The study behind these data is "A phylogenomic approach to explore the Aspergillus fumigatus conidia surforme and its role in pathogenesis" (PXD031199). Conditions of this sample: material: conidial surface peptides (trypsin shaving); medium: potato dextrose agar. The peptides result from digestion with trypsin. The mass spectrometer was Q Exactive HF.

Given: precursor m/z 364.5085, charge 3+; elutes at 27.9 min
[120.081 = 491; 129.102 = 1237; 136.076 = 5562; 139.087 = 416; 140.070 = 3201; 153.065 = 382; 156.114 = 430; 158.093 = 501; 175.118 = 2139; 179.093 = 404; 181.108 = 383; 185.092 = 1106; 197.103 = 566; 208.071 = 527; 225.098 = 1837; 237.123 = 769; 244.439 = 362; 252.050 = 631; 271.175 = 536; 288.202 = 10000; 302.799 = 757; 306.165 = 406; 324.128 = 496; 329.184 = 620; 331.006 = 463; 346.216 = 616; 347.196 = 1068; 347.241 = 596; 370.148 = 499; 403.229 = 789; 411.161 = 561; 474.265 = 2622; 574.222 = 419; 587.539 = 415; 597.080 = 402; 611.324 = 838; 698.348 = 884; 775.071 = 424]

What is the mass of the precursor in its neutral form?
Taking the proton mass 1.00728 off the m/z and then multiplying by 3 gives 1090.504 Da.

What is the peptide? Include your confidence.
1) ETYSHADIR | 0.99

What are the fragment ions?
{"136.076": "imm. Y", "158.093": "y1-NH3", "175.118": "y1", "197.103": "int SH-CO", "225.098": "int SH", "271.175": "y2-NH3", "288.202": "y2", "306.165": "y5++", "324.128": "int HAD", "403.229": "y3", "411.161": "int SHAD", "474.265": "y4", "611.324": "y5"}

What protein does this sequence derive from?
Beta-hexosaminidase (IFM46972_05608, A0A8H3NRX0, Aspergillus udagawae), residues 327 to 335; it is shared, with other genes numbering 3.

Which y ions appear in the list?
y1, y2, y3, y4 and y5.